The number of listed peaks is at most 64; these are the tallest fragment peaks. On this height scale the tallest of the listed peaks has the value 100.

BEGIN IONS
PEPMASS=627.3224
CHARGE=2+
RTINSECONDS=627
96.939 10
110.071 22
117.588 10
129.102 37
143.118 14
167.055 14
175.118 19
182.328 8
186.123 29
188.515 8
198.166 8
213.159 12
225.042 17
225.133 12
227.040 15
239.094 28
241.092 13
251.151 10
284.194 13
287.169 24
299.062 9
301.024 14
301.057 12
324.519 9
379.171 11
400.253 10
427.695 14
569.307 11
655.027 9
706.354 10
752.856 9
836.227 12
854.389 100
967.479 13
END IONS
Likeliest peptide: GKTLPGHMGAER, high, 90%
Chemical formula: C52H88N18O16S | Matched intensity: 43% | Bonds covered: 5 of 11 | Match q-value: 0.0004 | Protein match: Large ribosomal subunit protein uL3 (rplC, A0A0K2G9U3) | Residues: 155-166 | Taxon: Nitrospira moscoviensis
Annotation: 110.071: immonium H, 175.118: y1, 186.123: b2, 287.169: b3, 379.171: y7^2+, 400.253: b4, 427.695: y8^2+, 854.389: y8, 967.479: y9

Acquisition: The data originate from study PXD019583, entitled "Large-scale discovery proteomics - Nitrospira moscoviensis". The specimen is from Nitrospira moscoviensis. Experimental condition: run type: fraction series; strain: M-1; genome: NZ_CP011801.1; material: cells; medium: NOB mineral salts medium with nitrite; setting: membrane bioreactor, steady state; extract: soluble protein fraction, high pH reversed-phase fractionated; fraction: high pH fraction 3. The protease here was trypsin. Which instrument? Q Exactive.